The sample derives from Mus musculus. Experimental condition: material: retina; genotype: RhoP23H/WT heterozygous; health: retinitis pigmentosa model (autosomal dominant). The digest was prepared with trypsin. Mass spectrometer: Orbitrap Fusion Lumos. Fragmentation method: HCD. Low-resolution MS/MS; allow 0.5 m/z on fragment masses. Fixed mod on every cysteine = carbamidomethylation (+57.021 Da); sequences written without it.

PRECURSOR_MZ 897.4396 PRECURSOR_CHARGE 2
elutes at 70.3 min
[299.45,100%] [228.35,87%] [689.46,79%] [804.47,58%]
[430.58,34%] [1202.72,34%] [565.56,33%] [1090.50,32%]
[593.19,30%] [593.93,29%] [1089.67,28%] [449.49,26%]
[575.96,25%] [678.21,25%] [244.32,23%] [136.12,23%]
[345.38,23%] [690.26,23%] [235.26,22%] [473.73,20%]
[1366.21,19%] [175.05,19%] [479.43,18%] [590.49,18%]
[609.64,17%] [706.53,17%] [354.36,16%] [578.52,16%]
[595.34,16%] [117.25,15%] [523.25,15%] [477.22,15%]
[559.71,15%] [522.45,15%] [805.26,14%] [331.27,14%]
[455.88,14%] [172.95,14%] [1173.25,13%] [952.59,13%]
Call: not identified
Observed mass: 1792.865 Da